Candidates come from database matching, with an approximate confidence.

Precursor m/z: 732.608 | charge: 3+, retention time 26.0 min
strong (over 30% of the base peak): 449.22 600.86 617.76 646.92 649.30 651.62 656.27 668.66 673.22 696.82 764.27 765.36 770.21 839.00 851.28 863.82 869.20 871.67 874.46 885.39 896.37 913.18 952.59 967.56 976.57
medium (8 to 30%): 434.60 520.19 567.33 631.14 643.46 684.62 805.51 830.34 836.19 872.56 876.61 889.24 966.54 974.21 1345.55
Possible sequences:
  LLC[Carbamidomethyl]N[Ammonia-loss]GDNDC[Carbamidomethyl]GDQSDEANC[Carbamidomethyl]R - 0.20
  LLC[Carbamidomethyl]NGDN[Ammonia-loss]DC[Carbamidomethyl]GDQSDEANC[Carbamidomethyl]R - 0.15
  another sequence or form - 0.65
Too few site-determining ions to place the modification firmly.
What each peak is, taking the likeliest candidate: 449.22 = y3, 520.19 = y4, 567.33 = y10-H2O++, 649.30 = y5, 656.27 = b6 or y11++, 673.22 = b12++, 764.27 = y6, 765.36 = y6 isotope, 839.00 = b15++, 851.28 = y7, 874.46 = b16++, 885.39 = b8, 1345.55 = b12

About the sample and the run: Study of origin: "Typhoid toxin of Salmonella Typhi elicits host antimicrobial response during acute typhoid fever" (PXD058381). The sample derives from Homo sapiens. Plasma immunodepleted of 14 abundant proteins (MARS-14), acetone precipitated, S-Trap trypsin digestion; nanoLC (125 min gradient, C18) on Orbitrap Elite, label-free quantification with MaxQuant. Sample details: material: blood plasma, immunodepleted of 14 abundant proteins. Digestion: trypsin. Recorded with CID fragmentation (instrument: LTQ Orbitrap Elite). The fragment scans are low resolution (about ±0.5 m/z).